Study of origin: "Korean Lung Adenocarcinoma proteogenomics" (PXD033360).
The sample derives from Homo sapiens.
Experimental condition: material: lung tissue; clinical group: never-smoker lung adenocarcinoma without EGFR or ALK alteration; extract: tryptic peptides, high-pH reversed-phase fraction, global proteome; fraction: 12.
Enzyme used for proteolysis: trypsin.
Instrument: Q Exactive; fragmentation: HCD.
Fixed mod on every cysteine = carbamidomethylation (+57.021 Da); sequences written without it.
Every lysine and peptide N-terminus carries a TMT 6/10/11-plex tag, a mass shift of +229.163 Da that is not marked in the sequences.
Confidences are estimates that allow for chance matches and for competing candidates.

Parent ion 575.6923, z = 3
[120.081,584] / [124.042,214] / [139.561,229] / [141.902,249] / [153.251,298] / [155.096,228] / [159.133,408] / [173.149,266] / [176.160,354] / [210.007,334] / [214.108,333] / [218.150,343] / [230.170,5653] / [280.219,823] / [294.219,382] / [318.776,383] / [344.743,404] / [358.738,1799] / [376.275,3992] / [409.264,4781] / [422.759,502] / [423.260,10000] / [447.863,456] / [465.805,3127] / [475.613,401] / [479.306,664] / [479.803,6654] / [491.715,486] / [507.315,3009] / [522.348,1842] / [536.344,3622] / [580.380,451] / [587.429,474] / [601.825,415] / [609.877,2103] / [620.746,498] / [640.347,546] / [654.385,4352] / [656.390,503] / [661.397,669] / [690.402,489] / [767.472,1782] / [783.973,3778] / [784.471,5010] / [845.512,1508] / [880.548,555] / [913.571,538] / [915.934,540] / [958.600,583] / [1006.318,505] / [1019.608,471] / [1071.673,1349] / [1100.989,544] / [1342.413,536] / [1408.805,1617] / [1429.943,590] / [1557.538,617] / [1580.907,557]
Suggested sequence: KEELLFMK (almost certain, 99%)
Mods: only the fixed ones
Calculated monoisotopic mass: 1724.0515 Da
Mass error: +2.1 ppm
Intensity explained: 57%
Cleavages seen: 7 of 7
Protein: Keratin, type I cytoskeletal 18 (KRT18, P05783)
Location: 207-214
Cleavage: one end was not made by the enzyme
Residues whose order the peaks leave open: none
Ions assigned:
b3 2+	423.26
b4 2+	479.80
tag ion	230.17
y3	654.39
y1	376.28
b5 2+	536.34
y2	507.32
b6 2+	609.88
b2 2+	358.74
y4	767.47
b3	845.51
b5	1071.67
immonium F	120.08
b4	958.60
y5	880.55
b1	587.43
b1 2+	294.22